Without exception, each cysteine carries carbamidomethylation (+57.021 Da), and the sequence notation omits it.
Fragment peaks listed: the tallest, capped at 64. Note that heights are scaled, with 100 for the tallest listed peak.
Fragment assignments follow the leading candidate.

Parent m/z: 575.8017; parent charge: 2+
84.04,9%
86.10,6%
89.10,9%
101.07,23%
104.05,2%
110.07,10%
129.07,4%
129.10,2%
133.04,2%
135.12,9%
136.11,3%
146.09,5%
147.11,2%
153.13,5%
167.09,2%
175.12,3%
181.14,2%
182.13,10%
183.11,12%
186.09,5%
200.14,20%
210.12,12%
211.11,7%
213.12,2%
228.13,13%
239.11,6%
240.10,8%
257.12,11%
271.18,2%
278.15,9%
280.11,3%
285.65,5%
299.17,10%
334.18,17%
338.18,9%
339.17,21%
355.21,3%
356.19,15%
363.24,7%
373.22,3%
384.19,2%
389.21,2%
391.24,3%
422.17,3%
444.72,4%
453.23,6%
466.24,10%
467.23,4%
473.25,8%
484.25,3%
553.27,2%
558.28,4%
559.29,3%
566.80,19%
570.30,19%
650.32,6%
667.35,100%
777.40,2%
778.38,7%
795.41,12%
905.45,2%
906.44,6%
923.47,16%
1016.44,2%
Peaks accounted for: 175.12 (y1+ +R), 473.25 (y4+ +PSN), 570.30 (y5+ +P), 285.65 (y5++), 667.35 (y6+ +P), 334.18 (y6++), 795.41 (y7+ +Q), 923.47 (y8+ +Q), 228.13 (b2+ +QV), 356.19 (b3+ +Q), 484.25 (b4+ +Q), 553.27 (y5-NH3+), 650.32 (y6-NH3+), 777.40 (y7-H2O+), 778.38 (y7-NH3+), 389.21 (y7-H2O++), 905.45 (y8-H2O+), 906.44 (y8-NH3+), 453.23 (y8-H2O++), 210.12 (b2-H2O+), 211.11 (b2-NH3+), 338.18 (b3-H2O+), 339.17 (b3-NH3+), 466.24 (b4-H2O+), 467.23 (b4-NH3+), 101.07 (a1+), 200.14 (a2+), 566.80 (parent-H2O++), 257.12 (int(QQ)), 84.04 (Q-NH3 immonium)
Ranked matches:
- QVQQPPPSNR [almost certain, 99%]
Modified residues: none | Formula: C48H79N17O16 | Theoretical neutral mass: 1149.5891 Da | From protein: Protein transport protein Sec23A (SEC23A, Q15436) | Location: 219-228 | Taxon: Homo sapiens | Order taken from the database: Q1-V2, P7-N9

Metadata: Organism: Homo sapiens. Experimental condition: strain: HCA2-hTert; material: primary fibroblasts; genotype: ATG7 knockout; treatment: heavy SILAC labeling (13C6 Arg, 13C6 Lys); time: 4 days of labeling; medium: SILAC MEM with 15% dialyzed FBS; setting: confluent quiescent culture. Fragmented by HCD.